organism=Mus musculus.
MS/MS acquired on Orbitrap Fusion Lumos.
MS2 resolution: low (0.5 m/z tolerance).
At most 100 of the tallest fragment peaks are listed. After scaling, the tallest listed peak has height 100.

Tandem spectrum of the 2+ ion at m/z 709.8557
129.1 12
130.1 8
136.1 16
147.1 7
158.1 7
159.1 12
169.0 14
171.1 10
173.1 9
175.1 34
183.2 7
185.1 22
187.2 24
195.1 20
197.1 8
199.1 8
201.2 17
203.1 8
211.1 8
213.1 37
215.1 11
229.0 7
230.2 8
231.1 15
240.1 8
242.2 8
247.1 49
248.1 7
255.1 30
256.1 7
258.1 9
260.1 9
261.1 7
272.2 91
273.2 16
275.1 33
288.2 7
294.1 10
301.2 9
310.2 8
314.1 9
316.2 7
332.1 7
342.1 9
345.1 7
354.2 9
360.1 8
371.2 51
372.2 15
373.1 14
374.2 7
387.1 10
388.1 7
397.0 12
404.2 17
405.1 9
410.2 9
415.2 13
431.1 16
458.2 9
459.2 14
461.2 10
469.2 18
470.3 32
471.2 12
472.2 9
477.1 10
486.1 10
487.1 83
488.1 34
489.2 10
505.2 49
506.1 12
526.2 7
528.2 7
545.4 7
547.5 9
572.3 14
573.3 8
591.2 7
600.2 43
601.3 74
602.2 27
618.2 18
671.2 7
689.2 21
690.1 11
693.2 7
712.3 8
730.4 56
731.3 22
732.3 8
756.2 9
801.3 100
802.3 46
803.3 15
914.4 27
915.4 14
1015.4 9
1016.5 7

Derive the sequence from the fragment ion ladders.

Given a precursor m/z of 709.8557 and a charge of 2+, the neutral mass equals 1417.697 Da.

y ladder from the C-terminus, baseline water + proton = 19.018:
y1 175.1: +156.1 = R
y2 272.2: +97.1 = P
y3 371.2: +99.0 = V
y4 470.3: +99.1 = V
y6 730.4: +260.1 = a gap that could be E + M, or F + L/I, or L/I + M(+15.99), or P + Y
y7 801.3: +70.9 = A
y8 914.4: +113.1 = L/I
y9 1015.4: +101.0 = T
Spacing between the final y ion and MH+: 403.3 = an unresolved gap

Start at 1.007 (a proton) and follow the b series from the N-terminus:
b2 275.1: +274.1 = maybe H + H
b3 404.2: +129.1 = E
b4 505.2: +101.0 = T
b5 618.2: +113.0 = L/I
b6 689.2: +71.0 = A

So far the sequence reads (274.1 Da)ETLA(260.1 Da)VVPR, with masses in place of the unread parts. Each L may be isoleucine.

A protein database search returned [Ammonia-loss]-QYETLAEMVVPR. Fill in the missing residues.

[Ammonia-loss]-QY weighs 274.095, for the gap of 274.1.
EM weighs 260.083, for the gap of 260.1.
Total: 1417.691 Da calculated, 1417.697 Da from the precursor.

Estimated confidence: near certain
Marked peaks: [(136.1, "immonium Y"), (158.1, "y1-NH3"), (175.1, "y1"), (247.1, "a2"), (255.1, "y2-NH3"), (258.1, "b2-NH3"), (272.2, "y2"), (275.1, "b2"), (354.2, "y3-NH3"), (371.2, "y3"), (372.2, "y3 13C"), (387.1, "b3-NH3"), (404.2, "b3"), (470.3, "y4"), (471.2, "y4 13C"), (477.1, "a4"), (487.1, "b4-H2O"), (488.1, "b4-H2O 13C"), (505.2, "b4"), (506.1, "b4 13C"), (600.2, "b5-H2O"), (601.3, "y5 or b5-NH3"), (618.2, "b5"), (671.2, "b6-H2O"), (689.2, "b6"), (690.1, "b6 13C"), (712.3, "y6-H2O"), (730.4, "y6"), (731.3, "y6 13C"), (801.3, "y7"), (802.3, "y7 13C"), (914.4, "y8"), (915.4, "y8 13C"), (1015.4, "y9"), (1016.5, "y9 13C")]